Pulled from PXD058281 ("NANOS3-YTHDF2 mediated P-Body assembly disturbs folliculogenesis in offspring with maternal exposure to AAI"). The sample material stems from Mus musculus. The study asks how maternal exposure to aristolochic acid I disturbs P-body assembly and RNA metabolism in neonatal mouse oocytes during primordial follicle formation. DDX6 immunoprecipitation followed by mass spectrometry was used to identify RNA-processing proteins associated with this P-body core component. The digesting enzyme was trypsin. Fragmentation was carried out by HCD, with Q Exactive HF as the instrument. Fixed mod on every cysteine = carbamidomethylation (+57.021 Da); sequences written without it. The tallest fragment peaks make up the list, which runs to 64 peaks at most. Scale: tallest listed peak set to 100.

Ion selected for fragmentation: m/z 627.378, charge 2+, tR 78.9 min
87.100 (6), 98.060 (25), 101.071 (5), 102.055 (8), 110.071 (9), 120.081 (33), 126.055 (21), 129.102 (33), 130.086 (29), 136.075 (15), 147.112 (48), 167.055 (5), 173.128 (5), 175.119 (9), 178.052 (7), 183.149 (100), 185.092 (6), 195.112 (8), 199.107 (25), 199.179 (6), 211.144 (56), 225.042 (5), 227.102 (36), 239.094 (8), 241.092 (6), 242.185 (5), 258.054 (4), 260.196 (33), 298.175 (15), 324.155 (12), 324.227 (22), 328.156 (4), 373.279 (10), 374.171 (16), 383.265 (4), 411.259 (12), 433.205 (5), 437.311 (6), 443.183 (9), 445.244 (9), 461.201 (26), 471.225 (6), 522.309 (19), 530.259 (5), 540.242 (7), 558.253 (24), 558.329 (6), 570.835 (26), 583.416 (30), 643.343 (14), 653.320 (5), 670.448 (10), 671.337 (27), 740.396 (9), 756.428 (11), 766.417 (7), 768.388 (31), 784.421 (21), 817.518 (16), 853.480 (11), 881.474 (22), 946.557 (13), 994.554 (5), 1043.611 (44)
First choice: LPPEFSPLIIK
Probability correct: 0.99
Modifications: none
Chemical formula: C62H100N12O15
Theoretical neutral mass: 1252.7431 Da
Matched intensity: 79%
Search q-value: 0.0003
Protein match: Constitutive coactivator of PPAR-gamma-like protein 1 (FAM120A, Q6A0A9)
Location: 631-641
Organism: Mus musculus
Order taken from the database: none
Labelled peaks: 102.055 imm E, 120.081 imm F, 129.102 y1-H2O+, 130.086 y1-NH3+, 147.112 y1+, 183.149 a2+, 185.092 int SP, 195.112 int PP, 199.107 int PE-CO, 211.144 b2+, 227.102 int PE, 242.185 y2-H2O+, 260.196 y2+, 298.175 int SPL, 324.155 int PPE, 324.227 int PLI, 373.279 y3+, 374.171 int PEF, 411.259 int SPLI, 437.311 int PLII, 445.244 int FSPL, 461.201 int PEFS, 471.225 int PPEF, 522.309 y9++, 558.253 int PPEFS, 570.835 y10++, 583.416 y5+, 643.343 a6+, 670.448 y6+, 671.337 b6+, 740.396 a7+, 768.388 b7+, 817.518 y7+, 853.480 a8+, 881.474 b8+, 946.557 y8+, 994.554 b9+, 1043.611 y9+